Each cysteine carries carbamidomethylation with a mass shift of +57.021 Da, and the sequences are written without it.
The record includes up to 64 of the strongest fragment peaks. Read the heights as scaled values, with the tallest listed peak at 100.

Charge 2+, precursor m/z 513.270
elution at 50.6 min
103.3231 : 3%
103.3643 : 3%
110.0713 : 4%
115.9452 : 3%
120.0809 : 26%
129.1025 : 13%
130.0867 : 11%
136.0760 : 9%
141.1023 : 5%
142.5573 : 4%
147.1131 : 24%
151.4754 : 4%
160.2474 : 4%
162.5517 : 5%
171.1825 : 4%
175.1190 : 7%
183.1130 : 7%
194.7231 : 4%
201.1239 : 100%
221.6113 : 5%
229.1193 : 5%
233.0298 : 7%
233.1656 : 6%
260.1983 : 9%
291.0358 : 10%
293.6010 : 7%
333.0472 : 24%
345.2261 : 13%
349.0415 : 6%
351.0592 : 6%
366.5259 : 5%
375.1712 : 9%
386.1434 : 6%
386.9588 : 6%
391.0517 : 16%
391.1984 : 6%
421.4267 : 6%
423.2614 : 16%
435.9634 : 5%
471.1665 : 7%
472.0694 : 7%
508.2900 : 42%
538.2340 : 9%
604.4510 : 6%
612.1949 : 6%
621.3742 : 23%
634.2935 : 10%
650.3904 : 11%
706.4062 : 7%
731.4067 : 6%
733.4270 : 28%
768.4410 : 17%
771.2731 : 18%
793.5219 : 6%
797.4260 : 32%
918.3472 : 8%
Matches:
#1 DIM[Oxidation]NIYIK: 99%
Mods: oxidation on M3 | Formula: C46H76N10O14S | Cleavages seen: 5 of 7 | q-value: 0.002 | From protein: Protein SOC1 (PBANKA_0720200, A0A509AHT1) | Position in protein: 675-682 | Measured neutral mass: 1024.525 Da | Residues the ladder does not order: D1-I2, N4-I5
Fragment ions: y1-H2O = 129.10 | y1-NH3 = 130.09 | imm. Y = 136.08 | y1 = 147.11 | a2 = 201.12 | b2 = 229.12 | y2 = 260.20 | int. IM[Oxidation]N = 375.17 | int. NIY = 391.20 | y3 = 423.26 | int. M[Oxidation]NIY = 538.23 | y5 = 650.39 | y6-CH4SO = 733.43 | y6 = 797.43
Likely co-fragmented peptide: HGEM[Oxidation]DGQFLYGIR/3 at m/z 513.57, with y1 = 175.12 | y3 = 345.23 | b4 = 471.17 | y4 = 508.29 | y5 = 621.37 | y6 = 768.44 | b7 = 771.27 | b8 = 918.35

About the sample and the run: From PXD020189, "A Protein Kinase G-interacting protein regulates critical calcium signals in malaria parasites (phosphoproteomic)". The analysed material came from Plasmodium berghei ANKA. Sample details: strain: ANKA. Proteolysis: trypsin. Acquisition was done on Orbitrap Fusion Lumos.